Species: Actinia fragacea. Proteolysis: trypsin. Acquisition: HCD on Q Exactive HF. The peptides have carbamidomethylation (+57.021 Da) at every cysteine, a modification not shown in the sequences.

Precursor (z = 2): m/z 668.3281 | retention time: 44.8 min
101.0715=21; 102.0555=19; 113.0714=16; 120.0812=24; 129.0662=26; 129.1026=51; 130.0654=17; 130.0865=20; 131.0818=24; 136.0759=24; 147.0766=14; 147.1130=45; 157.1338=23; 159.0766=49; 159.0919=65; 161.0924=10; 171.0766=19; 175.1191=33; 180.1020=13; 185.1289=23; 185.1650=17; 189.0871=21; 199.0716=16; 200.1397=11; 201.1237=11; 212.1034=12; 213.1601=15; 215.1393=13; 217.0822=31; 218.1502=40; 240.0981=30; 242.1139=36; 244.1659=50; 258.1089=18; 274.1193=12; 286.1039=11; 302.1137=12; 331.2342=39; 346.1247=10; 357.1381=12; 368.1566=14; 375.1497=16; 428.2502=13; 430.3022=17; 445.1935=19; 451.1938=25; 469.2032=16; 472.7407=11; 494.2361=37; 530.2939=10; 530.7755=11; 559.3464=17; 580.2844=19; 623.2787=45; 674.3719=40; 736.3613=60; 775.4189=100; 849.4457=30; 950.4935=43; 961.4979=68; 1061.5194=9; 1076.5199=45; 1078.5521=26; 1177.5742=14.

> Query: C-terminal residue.
Lysine, written K.

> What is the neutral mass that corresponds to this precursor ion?
1334.642 Da, which is the difference m/z − 1.00728 multiplied by 2.

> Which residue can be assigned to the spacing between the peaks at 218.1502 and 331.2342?
The observed gap, 113.0840, agrees with the residue mass of leucine or isoleucine (L/I), 113.0841.

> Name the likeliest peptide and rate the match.
ASTDWTDEVIAK - 0.99

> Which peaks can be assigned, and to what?
147.1130 is y1, 218.1502 is y2, 331.2342 is y3, 430.3022 is y4, 559.3464 is y5, 674.3719 is y6, 775.4189 is y7, 961.4979 is y8, 1076.5199 is y9, 1177.5742 is y10, 159.0766 is b2, 375.1497 is b4, 129.1026 is y1-H2O, 130.0865 is y1-NH3, 200.1397 is y2-H2O, 201.1237 is y2-NH3, 472.7407 is y8-NH3²⁺, 580.2844 is y10-H2O²⁺, 242.1139 is b3-H2O, 357.1381 is b4-H2O, 131.0818 is a2, 157.1338 is int IA-CO, 161.0924 is int ST-CO, 171.0766 is int ST-H2O, 185.1289 is int IA, 185.1650 is int VI-CO, 189.0871 is int ST, 199.0716 is int TD-H2O, 213.1601 is int VI, 217.0822 is int TD, 274.1193 is int DW-CO, 302.1137 is int DW, 346.1247 is int TDE, 445.1935 is int TDEV, 102.0555 is imm E, 159.0919 is imm W

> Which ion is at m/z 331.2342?
The ion observed at m/z 331.2342 is y3. It represents the last 3 residues (IAK), charge 1+.